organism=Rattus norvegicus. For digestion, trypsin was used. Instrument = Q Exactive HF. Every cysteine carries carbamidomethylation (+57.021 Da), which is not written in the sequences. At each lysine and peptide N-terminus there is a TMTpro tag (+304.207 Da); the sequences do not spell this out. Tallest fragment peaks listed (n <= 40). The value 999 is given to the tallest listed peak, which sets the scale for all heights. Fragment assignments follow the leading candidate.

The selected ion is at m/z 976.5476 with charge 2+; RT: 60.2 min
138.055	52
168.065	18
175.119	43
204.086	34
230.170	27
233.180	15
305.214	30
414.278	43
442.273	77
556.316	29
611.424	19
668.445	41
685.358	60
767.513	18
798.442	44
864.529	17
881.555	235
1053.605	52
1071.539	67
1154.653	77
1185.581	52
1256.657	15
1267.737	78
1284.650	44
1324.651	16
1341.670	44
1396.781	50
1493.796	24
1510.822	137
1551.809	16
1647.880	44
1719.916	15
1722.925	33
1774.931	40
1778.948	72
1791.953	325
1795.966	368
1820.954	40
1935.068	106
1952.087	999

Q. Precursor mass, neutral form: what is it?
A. By the relation M = (m/z − 1.00728) × 2, M is 1951.081 Da.

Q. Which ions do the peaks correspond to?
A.
175.119 → y1
305.214 → intact tag
414.278 → a1
442.273 → b1
556.316 → b2
611.424 → y5
668.445 → y6
685.358 → b3
767.513 → y7
798.442 → b4
864.529 → y8-NH3
881.555 → y8
1053.605 → y10
1071.539 → b7
1154.653 → y11
1185.581 → b8
1256.657 → a9
1267.737 → y12
1284.650 → b9
1324.651 → b10-NH3
1341.670 → b10
1396.781 → y13
1493.796 → y14-NH3
1510.822 → y14
1551.809 → b12
1647.880 → b13-NH3
1952.087 → prec

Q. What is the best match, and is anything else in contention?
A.
* HNELTGDNVGPLILR (confidence 0.99)

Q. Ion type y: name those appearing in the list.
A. y1, y5, y6, y7, y8, y10, y11, y12, y13 and y14.

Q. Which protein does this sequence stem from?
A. CDGSH iron-sulfur domain-containing protein 2 (Cisd2, A0ABK0LB68), residues 117 to 131.

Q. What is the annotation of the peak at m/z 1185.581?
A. Peak m/z 1185.581 -> b8: the first 8 residues (HNELTGDN), charge 1+.

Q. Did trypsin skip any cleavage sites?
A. The peptide contains none.